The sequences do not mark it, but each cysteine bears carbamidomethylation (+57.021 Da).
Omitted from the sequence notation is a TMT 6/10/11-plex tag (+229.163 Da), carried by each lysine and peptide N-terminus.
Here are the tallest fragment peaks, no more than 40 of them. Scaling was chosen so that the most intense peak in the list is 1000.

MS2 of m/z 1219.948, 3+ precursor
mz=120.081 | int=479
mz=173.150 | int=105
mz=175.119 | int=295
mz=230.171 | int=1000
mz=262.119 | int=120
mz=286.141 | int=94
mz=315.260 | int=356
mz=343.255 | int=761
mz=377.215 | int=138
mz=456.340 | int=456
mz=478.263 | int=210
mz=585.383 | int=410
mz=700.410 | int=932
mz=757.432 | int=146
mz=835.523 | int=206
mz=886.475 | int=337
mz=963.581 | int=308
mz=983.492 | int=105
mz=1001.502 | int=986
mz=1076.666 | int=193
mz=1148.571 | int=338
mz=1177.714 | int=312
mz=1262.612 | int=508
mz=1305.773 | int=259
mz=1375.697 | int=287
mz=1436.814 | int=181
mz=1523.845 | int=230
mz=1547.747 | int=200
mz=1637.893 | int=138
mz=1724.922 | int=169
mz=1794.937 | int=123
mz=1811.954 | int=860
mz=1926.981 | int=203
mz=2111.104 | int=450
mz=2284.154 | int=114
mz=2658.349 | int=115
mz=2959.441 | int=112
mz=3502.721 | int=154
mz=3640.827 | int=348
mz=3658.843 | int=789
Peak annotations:
| m/z | ion |
|---|---|
| 175.119 | y1 +R |
| 377.215 | y3 +TT |
| 478.263 | y4 +T |
| 835.523 | y5 +K |
| 963.581 | y6 +Q |
| 1076.666 | y7 +I |
| 1177.714 | y8 +T |
| 1305.773 | y9 +Q |
| 1436.814 | y10 +M |
| 1523.845 | y11 +S |
| 1637.893 | y12 +N |
| 1724.922 | y13 +S |
| 1811.954 | y14 +S |
| 1926.981 | y15 +D |
| 2111.104 | y17 +AL |
| 343.255 | b1 +L |
| 456.340 | b2 +L |
| 585.383 | b3 +E |
| 700.410 | b4 +D |
| 757.432 | b5 +G |
| 886.475 | b6 +E |
| 1001.502 | b7 +D |
| 1148.571 | b8 +F |
| 1262.612 | b9 +N |
| 1375.697 | b10 +L |
| 1547.747 | b12 +GD |
| 1794.937 | y14-NH3 |
| 983.492 | b7-H2O |
| 315.260 | a1 |
| 262.119 | internal FN |
| 286.141 | internal LGD |
| 120.081 | imm. F |
| 230.171 | cleaved tag |
Ranking: {"LLEDGEDFNLGDALDSSNSMQTIQKTTTR": "firm, 99%"}
Mods: only the fixed ones; Calculated mass: 3656.8245 Da; Explained intensity: 87%; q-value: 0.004; Species: Homo sapiens; Measured neutral mass: 3656.822 Da

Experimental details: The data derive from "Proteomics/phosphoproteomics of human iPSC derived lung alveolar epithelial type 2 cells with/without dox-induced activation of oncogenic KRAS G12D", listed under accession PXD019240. Sample source (organism): Homo sapiens. Sample conditions: strain: iPSC line with NKX2-1 GFP and SFTPC tdTomato reporters; material: iPSC-derived alveolar epithelial type 2 cells; genotype: doxycycline-inducible KRAS G12D in AAVS1; extract: whole proteome; tmt mix: doxycycline vs vehicle. Proteins were digested with trypsin. The mass spectrometer was Q Exactive HF-X. Where isotope peaks gave a fragment's charge, it was converted to its singly charged m/z.